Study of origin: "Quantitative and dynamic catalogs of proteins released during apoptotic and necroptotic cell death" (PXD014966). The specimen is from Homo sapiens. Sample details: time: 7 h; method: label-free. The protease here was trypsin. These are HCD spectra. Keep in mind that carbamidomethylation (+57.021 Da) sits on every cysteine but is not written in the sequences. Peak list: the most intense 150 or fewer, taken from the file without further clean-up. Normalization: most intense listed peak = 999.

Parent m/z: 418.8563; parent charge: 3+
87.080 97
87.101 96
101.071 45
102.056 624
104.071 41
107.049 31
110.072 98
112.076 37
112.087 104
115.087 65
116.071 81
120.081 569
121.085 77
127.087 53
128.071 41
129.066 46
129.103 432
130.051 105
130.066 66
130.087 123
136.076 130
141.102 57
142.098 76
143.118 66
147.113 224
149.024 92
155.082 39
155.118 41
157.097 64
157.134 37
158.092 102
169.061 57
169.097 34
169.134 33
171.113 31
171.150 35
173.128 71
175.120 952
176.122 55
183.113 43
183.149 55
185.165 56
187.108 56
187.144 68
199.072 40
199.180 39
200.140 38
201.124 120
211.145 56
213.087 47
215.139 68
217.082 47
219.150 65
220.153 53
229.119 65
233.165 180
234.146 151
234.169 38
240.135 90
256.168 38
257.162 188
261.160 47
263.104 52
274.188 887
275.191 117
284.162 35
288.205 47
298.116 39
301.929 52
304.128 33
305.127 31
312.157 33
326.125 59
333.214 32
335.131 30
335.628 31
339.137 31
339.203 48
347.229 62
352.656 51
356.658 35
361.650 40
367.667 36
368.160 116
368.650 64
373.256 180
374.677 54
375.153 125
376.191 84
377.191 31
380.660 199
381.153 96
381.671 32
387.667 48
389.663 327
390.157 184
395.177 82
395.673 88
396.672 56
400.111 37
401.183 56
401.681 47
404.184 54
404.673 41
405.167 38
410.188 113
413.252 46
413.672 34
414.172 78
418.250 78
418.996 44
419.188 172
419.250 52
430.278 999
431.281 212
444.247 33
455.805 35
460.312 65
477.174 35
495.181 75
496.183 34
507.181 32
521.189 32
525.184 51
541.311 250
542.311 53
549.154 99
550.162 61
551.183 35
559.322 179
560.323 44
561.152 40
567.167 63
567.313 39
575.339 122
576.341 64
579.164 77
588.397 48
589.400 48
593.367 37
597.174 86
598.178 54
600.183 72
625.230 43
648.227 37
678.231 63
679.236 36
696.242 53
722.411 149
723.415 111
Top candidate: ESIVDVEGVVR plus an iron(III) ion in place of three protons (+52.911 Da), site not determined
Reliability: very likely
Fragment ions: 175.120 = y1 +R, 274.188 = y2 +V, 373.256 = y3 +V, 430.278 = y4 +G, 559.322 = y5 +E, 413.672 = y7^2 +D(+52.91)V, 217.082 = b2 +ES, 597.174 = b5 +IVD(+52.91), 696.242 = b6 +V, 158.092 = y1-NH3, 257.162 = y2-NH3, 413.252 = y4-NH3, 541.311 = y5-H2O, 199.072 = b2-H2O, 312.157 = b3-H2O, 579.164 = b5-H2O, 678.231 = b6-H2O, 102.056 = a1, 256.168 = GVV internal, 112.087 = imm R-NH3, 176.122 = y1 13C, 275.191 = y2 13C, 431.281 = y4 13C, 542.311 = y5-H2O 13C, 560.323 = y5 13C, 598.178 = b5 13C, 679.236 = b6-H2O 13C